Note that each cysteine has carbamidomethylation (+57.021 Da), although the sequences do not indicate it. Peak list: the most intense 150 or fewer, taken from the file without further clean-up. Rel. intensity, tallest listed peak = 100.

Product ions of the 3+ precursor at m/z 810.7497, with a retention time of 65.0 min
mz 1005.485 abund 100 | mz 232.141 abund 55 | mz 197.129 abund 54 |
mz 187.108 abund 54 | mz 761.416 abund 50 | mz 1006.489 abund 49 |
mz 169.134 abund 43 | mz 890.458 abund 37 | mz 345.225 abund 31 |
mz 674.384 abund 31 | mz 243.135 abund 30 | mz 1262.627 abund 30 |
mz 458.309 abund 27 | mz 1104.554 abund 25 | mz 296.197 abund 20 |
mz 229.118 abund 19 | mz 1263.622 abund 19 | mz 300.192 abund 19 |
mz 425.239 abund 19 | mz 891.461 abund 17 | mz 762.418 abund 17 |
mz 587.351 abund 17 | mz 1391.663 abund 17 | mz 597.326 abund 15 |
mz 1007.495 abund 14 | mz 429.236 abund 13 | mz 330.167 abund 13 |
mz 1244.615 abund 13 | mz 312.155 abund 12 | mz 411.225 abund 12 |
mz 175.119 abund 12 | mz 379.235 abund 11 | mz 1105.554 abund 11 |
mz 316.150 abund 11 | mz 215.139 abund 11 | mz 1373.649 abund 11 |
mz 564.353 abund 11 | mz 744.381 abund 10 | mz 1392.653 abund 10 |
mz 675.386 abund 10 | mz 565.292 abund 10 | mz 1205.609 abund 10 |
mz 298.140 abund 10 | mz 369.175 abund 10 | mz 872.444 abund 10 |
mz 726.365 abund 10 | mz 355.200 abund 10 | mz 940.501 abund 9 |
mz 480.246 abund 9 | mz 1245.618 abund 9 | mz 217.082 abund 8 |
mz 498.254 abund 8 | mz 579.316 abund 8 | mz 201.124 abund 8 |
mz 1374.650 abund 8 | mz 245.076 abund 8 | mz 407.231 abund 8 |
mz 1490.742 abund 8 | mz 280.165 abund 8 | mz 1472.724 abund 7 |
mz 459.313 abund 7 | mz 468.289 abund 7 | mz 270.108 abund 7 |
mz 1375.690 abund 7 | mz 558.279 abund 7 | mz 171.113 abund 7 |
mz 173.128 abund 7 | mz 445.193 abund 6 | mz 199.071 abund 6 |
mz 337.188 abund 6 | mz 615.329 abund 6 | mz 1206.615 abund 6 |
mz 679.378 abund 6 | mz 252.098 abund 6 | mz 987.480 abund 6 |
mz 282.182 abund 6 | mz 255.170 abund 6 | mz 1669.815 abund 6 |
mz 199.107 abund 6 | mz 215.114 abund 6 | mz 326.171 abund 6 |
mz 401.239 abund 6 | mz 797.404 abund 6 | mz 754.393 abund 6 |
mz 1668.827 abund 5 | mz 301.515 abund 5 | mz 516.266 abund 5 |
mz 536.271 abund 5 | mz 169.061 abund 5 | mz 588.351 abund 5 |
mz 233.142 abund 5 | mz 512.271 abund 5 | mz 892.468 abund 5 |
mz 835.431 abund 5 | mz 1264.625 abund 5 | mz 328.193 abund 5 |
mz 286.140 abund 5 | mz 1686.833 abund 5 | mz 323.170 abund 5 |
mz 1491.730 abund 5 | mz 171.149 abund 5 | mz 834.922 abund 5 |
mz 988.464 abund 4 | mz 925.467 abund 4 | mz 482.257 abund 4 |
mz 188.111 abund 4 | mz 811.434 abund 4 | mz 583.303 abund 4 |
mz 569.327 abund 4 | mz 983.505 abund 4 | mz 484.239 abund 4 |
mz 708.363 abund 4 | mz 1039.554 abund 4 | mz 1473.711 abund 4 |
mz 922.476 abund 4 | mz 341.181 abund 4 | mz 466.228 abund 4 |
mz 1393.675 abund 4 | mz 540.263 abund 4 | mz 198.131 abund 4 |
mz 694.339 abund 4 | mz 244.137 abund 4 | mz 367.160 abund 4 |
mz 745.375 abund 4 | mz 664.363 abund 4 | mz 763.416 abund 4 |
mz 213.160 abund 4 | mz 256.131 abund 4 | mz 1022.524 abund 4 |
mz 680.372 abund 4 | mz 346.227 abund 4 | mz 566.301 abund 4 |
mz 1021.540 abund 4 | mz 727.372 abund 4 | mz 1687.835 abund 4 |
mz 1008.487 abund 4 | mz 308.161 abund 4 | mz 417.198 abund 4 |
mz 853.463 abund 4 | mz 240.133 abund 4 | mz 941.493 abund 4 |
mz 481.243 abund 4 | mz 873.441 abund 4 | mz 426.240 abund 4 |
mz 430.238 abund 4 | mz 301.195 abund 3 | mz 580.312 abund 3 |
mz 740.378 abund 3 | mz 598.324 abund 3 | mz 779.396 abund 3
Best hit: SVLESVEPVVEGTVDESSEIIGR, probability 99%
Mods: none
Elemental formula: C103H172N26O41
Theoretical neutral mass: 2429.2173 Da
Mass error: +4.1 ppm
Explained intensity: 77%
Bond coverage: 19 of 22
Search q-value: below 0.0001
Residues the ladder does not order: S1-V2, V6-E7, P8-V9
Peaks accounted for: y(1) = 175.12 | y(2) = 232.14 | y(3) = 345.23 | y(4) = 458.31 | y(5) = 587.35 | y(6) = 674.38 | y(7) = 761.42 | y(8) = 890.46 | y(9) = 1005.49 | y(10) = 1104.55 | y(11) = 1205.61 | y(12) = 1262.63 | y(13) = 1391.66 | y(14) = 1490.74 | b(2) = 187.11 | b(3) = 300.19 | b(4) = 429.24 | b(5) = 516.27 | b(7) = 744.38 | b(9) = 940.50 | y(2)-NH3 = 215.11 | y(8)-H2O = 872.44 | y(9)-H2O = 987.48 | y(9)-NH3 = 988.46 | y(12)-H2O = 1244.62 | y(13)-H2O = 1373.65 | y(14)-H2O = 1472.72 | y(16)-H2O++ = 834.92 | b(3)-H2O = 282.18 | b(4)-H2O = 411.23 | b(5)-H2O = 498.25 | b(6)-H2O = 597.33 | b(7)-H2O = 726.37 | a(4) = 401.24 | int PV-CO = 169.13 | int IG = 171.11 | int TV-CO = 173.13 | int PV = 197.13 | int ES-H2O = 199.07 | int TV = 201.12 | int VL = 213.16 | int LE-CO = 215.14 | int ES = 217.08 | int VE = 229.12 | int LE = 243.14 | int DE = 245.08 | int VEG = 286.14 | int PVV = 296.20 | int ESV-H2O = 298.14 | int VEP-H2O = 308.16 | int LES-H2O = 312.16 | int ESV = 316.15 | int VEP = 326.17 | int LES = 330.17 | int SSEI = 417.20 | int VEPV = 425.24 | int ESVE = 445.19 | b(2) M+1 = 188.11 | int PV M+1 = 198.13 | y(2) M+1 = 233.14 | int LE M+1 = 244.14 | b(3) M+1 = 301.20 | y(3) M+1 = 346.23 | int VEPV M+1 = 426.24 | b(4) M+1 = 430.24 | y(4) M+1 = 459.31 | y(5) M+1 = 588.35 | b(6)-H2O M+1 = 598.32 | y(6) M+1 = 675.39 | b(7)-H2O M+1 = 727.37 | y(7) M+1 = 762.42 | y(7) M+2 = 763.42 | y(8)-H2O M+1 = 873.44 | y(8) M+1 = 891.46 | y(8) M+2 = 892.47 | y(9) M+1 = 1006.49 | y(9) M+2 = 1007.50 | y(10) M+1 = 1105.55 | y(11) M+1 = 1206.62 | y(12)-H2O M+1 = 1245.62 | y(12) M+1 = 1263.62 | y(12) M+2 = 1264.63 | y(13)-H2O M+1 = 1374.65

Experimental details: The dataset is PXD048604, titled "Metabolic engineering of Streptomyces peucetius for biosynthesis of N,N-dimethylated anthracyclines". Sample origin: Streptomyces peucetius subsp. caesius. Protease: trypsin. Which instrument and fragmentation? Q Exactive HF and HCD.